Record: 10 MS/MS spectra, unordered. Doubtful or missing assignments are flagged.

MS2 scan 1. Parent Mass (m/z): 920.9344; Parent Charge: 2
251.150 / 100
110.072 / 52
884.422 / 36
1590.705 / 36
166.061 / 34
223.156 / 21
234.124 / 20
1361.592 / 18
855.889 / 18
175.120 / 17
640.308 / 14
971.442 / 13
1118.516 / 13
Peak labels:
mz,ion
175.120,y1 +R
640.308,y6
884.422,y8 +PF
971.442,y9 +S
1118.516,y10 +F
1361.592,y12 +DQ
1590.705,y14 +TQ
251.150,b2 +LH
855.889,y15-NH3++
223.156,a2
110.072,H immonium
Likeliest peptide: LHTQDQFSPFSFSSGR
Estimated confidence: probable
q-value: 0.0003
Measured neutral mass: 1839.854 Da

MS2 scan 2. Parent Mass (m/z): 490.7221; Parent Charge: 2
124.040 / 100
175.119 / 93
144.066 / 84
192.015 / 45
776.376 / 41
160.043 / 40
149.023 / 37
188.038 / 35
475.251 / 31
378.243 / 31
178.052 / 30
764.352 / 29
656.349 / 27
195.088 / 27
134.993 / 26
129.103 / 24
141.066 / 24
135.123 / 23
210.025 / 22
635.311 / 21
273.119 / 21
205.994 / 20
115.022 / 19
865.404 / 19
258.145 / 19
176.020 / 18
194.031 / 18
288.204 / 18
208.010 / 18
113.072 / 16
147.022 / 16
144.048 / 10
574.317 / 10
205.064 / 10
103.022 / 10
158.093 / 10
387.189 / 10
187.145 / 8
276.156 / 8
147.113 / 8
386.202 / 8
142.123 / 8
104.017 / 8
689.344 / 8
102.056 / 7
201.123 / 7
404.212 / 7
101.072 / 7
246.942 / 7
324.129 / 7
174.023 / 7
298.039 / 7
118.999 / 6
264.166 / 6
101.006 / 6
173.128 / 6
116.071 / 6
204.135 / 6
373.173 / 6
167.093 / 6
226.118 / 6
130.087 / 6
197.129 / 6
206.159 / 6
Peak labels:
mz,ion
147.113,y1 +K
276.156,y2 +E
404.212,y3 +Q
475.251,y4 +A
574.317,y5 +V
689.344,y6 +D
776.376,y7 +S
205.064,b2 +GM[+15.9949]
129.103,y1-H2O
130.087,y1-NH3
258.145,y2-H2O
386.202,y3-H2O
387.189,y3-NH3
141.066,b2-CH4SO
101.072,Q immonium
102.056,E immonium
Likeliest peptide: GM[+15.9949]SDVAQEK
Estimated confidence: probable
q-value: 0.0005
Measured neutral mass: 979.430 Da

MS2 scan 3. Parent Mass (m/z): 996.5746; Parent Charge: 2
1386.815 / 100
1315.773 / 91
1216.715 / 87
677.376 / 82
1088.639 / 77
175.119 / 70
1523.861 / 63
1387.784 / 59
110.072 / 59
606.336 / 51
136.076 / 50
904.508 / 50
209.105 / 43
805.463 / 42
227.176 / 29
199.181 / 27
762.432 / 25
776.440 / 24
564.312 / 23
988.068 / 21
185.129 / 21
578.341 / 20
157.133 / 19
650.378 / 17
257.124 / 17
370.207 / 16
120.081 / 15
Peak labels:
mz,ion
175.119,y1 +R
564.312,y4 +FLE
805.463,y6 +QL
1216.715,y10
1386.815,y12 +AV
1523.861,y13 +H
762.432,y13++
185.129,b2 +LA
370.207,b4 +GQ
606.336,b6 +VH
677.376,b7 +A
776.440,b8 +V
904.508,b9 +Q
1088.639,b11 +AL
1315.773,b13 +VQ
157.133,a2
578.341,a6
988.068,precursor-NH3++
209.105,int(HA)
257.124,int(AGQ)
110.072,H immonium
120.081,F immonium
Likeliest peptide: LAGQVHAVQALVQLFLER
Estimated confidence: secure
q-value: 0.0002
Measured neutral mass: 1991.135 Da

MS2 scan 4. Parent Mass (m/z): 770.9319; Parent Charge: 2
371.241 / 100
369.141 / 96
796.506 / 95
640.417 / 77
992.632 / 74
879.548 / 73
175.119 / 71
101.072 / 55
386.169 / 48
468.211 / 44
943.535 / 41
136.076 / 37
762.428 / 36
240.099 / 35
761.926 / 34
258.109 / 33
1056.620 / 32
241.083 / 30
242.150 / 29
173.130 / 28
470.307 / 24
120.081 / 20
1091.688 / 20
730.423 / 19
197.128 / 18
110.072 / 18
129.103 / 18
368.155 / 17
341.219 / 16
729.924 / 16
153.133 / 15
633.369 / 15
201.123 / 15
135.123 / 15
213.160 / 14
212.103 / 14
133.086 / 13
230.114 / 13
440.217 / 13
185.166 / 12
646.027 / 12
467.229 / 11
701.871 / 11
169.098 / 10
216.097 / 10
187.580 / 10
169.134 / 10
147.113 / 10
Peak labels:
mz,ion
175.119,y1 +R
371.241,y3 +PV
470.307,y4 +V
640.417,y6 +GL
796.506,y8 +GV
943.535,y9 +M[+15.9949]
1056.620,y10 +L
258.109,b2 +QE
386.169,b3 +Q
879.548,y9-CH4SO
992.632,y10-CH4SO
1091.688,y11-CH4SO
240.099,b2-H2O
241.083,b2-NH3
368.155,b3-H2O
369.141,b3-NH3
467.229,b4-H2O
468.211,b4-NH3
101.072,a1
230.114,a2
761.926,precursor-H2O++
762.428,precursor-NH3++
169.134,int(VP-CO)
185.166,int(VL-CO)
197.128,int(VP)
213.160,int(VL)
341.219,int(QVL)
Likeliest peptide: QEQVLM[+15.9949]GVGLVPVR
Estimated confidence: secure
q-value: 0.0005
Measured neutral mass: 1539.849 Da

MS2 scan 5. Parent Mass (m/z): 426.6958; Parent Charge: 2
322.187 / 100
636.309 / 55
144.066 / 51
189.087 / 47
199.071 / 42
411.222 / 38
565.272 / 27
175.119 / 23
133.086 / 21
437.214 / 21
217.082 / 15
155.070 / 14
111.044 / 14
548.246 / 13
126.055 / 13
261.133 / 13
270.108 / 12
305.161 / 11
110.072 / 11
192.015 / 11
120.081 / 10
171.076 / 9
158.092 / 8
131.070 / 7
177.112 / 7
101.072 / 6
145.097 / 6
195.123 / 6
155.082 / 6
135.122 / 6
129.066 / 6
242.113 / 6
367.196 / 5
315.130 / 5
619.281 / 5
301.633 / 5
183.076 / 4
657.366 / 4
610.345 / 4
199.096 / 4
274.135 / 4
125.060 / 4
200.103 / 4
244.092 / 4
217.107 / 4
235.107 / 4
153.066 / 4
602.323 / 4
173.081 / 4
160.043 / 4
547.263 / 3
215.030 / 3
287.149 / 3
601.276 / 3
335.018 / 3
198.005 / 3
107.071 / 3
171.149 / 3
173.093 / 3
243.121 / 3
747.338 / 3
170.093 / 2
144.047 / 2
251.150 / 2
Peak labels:
mz,ion
175.119,y1 +R
322.187,y2 +F
437.214,y3 +D
565.272,y4 +Q
636.309,y5 +A
217.082,b2 +DT
158.092,y1-NH3
305.161,y2-NH3
547.263,y4-H2O
548.246,y4-NH3
274.135,y4-H2O++
619.281,y5-NH3
199.071,b2-H2O
270.108,b3-H2O
189.087,a2
145.097,int(TA-CO)
155.082,int(TA-H2O)
173.093,int(TA)
200.103,int(AQ)
244.092,int(QD)
315.130,int(AQD)
101.072,Q immonium
120.081,F immonium
Likeliest peptide: DTAQDFR
Estimated confidence: secure
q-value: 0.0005
Measured neutral mass: 851.377 Da

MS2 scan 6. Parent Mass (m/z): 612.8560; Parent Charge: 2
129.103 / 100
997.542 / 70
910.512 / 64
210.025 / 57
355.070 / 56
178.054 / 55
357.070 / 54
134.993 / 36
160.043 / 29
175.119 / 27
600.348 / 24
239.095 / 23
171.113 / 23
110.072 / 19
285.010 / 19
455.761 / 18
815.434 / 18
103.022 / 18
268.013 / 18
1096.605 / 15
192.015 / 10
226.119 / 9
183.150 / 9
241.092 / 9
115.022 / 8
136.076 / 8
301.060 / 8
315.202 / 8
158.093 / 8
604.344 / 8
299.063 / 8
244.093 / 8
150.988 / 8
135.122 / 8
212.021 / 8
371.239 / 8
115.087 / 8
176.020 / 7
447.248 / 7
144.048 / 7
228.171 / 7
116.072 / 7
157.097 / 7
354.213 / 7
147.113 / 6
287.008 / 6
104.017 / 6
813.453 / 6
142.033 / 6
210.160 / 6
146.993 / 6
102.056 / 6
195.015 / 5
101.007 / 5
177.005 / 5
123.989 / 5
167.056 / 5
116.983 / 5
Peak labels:
mz,ion
175.119,y1 +R
371.239,y3 +PV
600.348,y5 +TQ
813.453,y7 +NV
910.512,y8 +P
455.761,y8++
997.542,y9 +S
1096.605,y10 +V
228.171,b2 +KV
315.202,b3 +S
158.093,y1-NH3
354.213,y3-NH3
447.248,y8-NH3++
210.160,b2-H2O
604.344,precursor-NH3++
Likeliest peptide: KVSPNVTQPVR
Estimated confidence: secure
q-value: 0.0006
Measured neutral mass: 1223.697 Da

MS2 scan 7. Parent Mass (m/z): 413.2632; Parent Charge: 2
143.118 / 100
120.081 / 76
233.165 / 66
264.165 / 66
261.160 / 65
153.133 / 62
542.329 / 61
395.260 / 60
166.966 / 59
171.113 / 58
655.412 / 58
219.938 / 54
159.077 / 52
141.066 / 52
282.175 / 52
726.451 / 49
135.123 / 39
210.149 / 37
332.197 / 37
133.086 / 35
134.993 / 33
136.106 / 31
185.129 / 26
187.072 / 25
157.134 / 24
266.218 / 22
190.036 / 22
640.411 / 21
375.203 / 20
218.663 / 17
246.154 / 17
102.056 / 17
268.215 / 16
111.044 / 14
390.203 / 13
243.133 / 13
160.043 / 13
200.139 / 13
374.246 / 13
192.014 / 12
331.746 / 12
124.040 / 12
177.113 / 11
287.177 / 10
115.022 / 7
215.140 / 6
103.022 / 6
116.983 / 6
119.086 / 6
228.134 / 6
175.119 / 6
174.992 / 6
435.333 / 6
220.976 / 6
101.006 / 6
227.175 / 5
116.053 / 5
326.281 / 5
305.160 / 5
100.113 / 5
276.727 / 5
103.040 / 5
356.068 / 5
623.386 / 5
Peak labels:
mz,ion
332.197,y3 +QGK
542.329,y5 +PL
655.412,y6 +L
171.113,b2 +GL
143.118,a2
Likeliest peptide: GLLPLQGK
Estimated confidence: favoured
Measured neutral mass: 824.512 Da

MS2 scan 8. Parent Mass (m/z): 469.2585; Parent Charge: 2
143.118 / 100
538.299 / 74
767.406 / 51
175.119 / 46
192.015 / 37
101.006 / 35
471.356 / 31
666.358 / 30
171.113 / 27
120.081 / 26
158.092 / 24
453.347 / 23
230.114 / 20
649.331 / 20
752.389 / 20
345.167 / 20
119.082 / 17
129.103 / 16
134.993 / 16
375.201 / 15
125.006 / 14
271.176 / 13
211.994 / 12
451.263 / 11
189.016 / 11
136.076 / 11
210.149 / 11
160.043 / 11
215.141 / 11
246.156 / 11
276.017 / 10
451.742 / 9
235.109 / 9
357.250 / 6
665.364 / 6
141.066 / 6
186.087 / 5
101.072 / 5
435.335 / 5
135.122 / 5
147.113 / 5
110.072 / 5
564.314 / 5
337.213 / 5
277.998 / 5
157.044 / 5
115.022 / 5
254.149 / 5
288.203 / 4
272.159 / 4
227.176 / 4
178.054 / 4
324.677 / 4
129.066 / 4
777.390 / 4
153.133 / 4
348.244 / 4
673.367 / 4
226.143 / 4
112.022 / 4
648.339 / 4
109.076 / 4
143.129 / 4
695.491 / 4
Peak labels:
mz,ion
175.119,y1 +R
288.203,y2 +L
451.263,y3 +Y
538.299,y4 +S
666.358,y5 +Q
767.406,y6 +T
171.113,b2 +GL
272.159,b3 +T
158.092,y1-NH3
271.176,y2-NH3
649.331,y5-NH3
324.677,y5-H2O++
375.201,y6-H2O++
254.149,b3-H2O
143.118,a2
215.141,int(LT)
230.114,int(TQ)
101.072,Q immonium
136.076,Y immonium
Likeliest peptide: GLTQSYLR
Estimated confidence: secure
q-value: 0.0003
Measured neutral mass: 936.502 Da

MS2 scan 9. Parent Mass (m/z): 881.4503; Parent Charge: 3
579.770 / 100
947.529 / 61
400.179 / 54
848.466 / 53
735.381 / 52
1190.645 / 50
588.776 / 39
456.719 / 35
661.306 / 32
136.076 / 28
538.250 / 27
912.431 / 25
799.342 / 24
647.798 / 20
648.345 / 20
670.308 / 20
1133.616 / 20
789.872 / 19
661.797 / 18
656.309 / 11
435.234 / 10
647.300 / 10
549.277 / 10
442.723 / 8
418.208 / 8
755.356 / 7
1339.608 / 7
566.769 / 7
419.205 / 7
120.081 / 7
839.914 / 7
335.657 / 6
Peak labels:
mz,ion
435.234,y3 +PYR
549.277,y4 +N
648.345,y5 +V
735.381,y6 +S
848.466,y7 +I
947.529,y8 +V
1133.616,y10 +SV
1190.645,y11 +G
419.205,b3 +RFD
670.308,b5 +HN
335.657,b5++
799.342,b6 +E
400.179,b6++
912.431,b7 +I
456.719,b7++
538.250,b8++ +Y
588.776,b9++ +T
1339.608,b10 +Y
755.356,b12++ +IG
418.208,y3-NH3
579.770,b9-H2O++
661.306,b10-H2O++
661.797,b10-NH3++
789.872,b13-H2O++
120.081,F immonium
136.076,Y immonium
Likeliest peptide: RFDHNEIYTYIGSVVISVNPYR
Estimated confidence: secure
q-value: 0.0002
Measured neutral mass: 2641.329 Da

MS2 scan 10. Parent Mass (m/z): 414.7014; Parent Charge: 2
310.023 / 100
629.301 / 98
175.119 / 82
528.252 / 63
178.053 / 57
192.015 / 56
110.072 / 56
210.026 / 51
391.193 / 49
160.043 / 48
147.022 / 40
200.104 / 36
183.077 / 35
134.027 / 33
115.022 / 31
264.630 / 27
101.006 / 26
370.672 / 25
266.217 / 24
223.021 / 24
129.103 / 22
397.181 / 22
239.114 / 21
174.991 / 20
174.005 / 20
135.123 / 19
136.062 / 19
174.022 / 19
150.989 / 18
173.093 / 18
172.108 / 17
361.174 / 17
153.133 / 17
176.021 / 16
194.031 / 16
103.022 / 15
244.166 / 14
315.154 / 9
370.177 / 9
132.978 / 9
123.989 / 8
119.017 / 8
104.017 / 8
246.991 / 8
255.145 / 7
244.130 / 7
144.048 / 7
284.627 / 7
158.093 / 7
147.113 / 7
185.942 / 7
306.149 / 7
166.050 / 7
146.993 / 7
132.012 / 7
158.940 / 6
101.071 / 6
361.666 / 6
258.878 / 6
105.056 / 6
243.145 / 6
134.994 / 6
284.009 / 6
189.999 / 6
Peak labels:
mz,ion
175.119,y1 +R
391.193,y3 +SE
528.252,y4 +H
264.630,y4++
629.301,y5 +T
315.154,y5++
200.104,b2 +AQ
158.093,y1-NH3
306.149,y5-H2O++
370.177,y6-H2O++
370.672,y6-NH3++
183.077,b2-NH3
172.108,a2
101.071,Q immonium
110.072,H immonium
Likeliest peptide: AQTHSER
Estimated confidence: probable
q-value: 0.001
Measured neutral mass: 827.388 Da

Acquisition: organism=Mus musculus. The study asks whether TET1 has catalytic activity-independent functions at bivalent genes in mouse embryonic stem cells by mapping its protein interactome. FLAG-tagged TET1 immunoprecipitates were compared with empty-vector immunoprecipitates by SILAC, in two label-swapped biological replicates. FLAG immunoprecipitation, SDS elution, SDS-PAGE with 5-7 gel slices per lane, trypsin digestion; nano reverse-phase C18 LC, LTQ-Orbitrap Velos with CID; SILAC light versus heavy (Lys6 or Lys8/Arg10) label swap. Sample details: material: embryonic stem cells; silac mix: Tet1 FLAG IP (light) vs empty vector IP (heavy). Enzyme used for proteolysis: trypsin. The peptide ions were fragmented by HCD; the mass spectrometer was LTQ Orbitrap Velos.